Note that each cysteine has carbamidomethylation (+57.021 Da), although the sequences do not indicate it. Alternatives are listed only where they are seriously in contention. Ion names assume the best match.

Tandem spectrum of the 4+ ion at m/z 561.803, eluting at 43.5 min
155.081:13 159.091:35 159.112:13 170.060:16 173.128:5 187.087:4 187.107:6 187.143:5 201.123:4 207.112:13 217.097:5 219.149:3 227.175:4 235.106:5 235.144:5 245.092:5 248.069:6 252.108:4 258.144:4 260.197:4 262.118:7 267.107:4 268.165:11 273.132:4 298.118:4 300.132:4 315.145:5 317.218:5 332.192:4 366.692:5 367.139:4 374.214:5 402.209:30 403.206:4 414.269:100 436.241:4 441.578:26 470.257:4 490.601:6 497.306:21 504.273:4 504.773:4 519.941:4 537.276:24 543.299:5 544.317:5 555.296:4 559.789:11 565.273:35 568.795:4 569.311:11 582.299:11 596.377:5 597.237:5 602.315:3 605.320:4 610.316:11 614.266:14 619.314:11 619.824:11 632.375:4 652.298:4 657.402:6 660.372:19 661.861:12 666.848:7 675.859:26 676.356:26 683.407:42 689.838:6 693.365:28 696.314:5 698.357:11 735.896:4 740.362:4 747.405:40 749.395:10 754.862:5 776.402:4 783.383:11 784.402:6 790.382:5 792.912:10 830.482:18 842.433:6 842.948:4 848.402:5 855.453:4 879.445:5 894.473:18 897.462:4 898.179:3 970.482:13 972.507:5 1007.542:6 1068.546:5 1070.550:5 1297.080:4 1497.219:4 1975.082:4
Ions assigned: 260.197 is y2; 317.218 is y3; 159.112 is y3++; 414.269 is y4; 660.372 is y6; 747.405 is y7; 894.473 is y8; 402.209 is b4; 565.273 is b5; 693.365 is b6; 879.445 is b7; 1007.542 is b8; 504.273 is b8++; 568.795 is b9++; 619.314 is b10++; 675.859 is b11++; 749.395 is b12++; 792.912 is b13++; 497.306 is y5-CH4SO; 596.377 is y6-CH4SO; 683.407 is y7-CH4SO; 559.789 is b9-H2O++; 610.316 is b10-H2O++; 784.402 is b13-NH3++; 374.214 is a4; 537.276 is a5; 155.081 is internal-PG; 187.107 is internal-SV; 207.112 is internal-AY-CO; 235.106 is internal-AY; 258.144 is internal-KE; 268.165 is internal-PGL; 159.091 is immonium W; 504.773 is b8++ 13C; 676.356 is b11++ 13C
Peptide matches:
- RSSAYKWKETLFSVM(+15.99)PGLK (confident)
Mods: oxidation on M15
Elemental formula: C103H162N26O28S
Calculated mass: 2243.1773 Da
Matched intensity: 60%
Cleavages seen: 13 of 18
From protein: Inter-alpha-trypsin inhibitor heavy chain H4 (ITIH4, Q14624)
Protein positions: 808-826
Precursor neutral mass: 2243.183 Da

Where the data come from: The specimen is from Homo sapiens. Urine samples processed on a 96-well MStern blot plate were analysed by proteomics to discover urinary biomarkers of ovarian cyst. The sample: material: urine; method: MStern blot, Q Exactive, 75 min gradient, DDA. Digested with trypsin. Precursors were fragmented using HCD.